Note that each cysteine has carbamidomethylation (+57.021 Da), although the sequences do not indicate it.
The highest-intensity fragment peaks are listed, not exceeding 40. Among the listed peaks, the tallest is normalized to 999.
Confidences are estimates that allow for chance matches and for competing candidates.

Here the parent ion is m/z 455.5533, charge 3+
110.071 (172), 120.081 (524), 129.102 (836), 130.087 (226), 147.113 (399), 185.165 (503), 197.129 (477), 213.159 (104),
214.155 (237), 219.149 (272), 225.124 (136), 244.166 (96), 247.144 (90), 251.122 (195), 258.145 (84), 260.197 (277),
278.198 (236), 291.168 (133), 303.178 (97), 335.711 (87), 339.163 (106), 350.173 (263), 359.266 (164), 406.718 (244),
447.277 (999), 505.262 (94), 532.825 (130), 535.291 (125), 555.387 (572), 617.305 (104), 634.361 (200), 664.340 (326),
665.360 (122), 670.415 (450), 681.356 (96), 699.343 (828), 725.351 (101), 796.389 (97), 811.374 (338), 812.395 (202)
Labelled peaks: 110.071 is imm H, 120.081 is imm F, 129.102 is y(1)-H2O, 130.087 is y(1)-NH3, 147.113 is y(1), 251.122 is a(2), 258.145 is y(2)-H2O, 617.305 is y(9)²⁺, 811.374 is y(6)
Suggested sequence: MFFKPHWDEK (prob. 0.75); or none of these (prob. 0.25)
Measured neutral mass: 1363.638 Da

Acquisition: In terms of species, the sample is from Mus musculus. Cleaved with trypsin. Measured on Orbitrap Exploris 480 (HCD).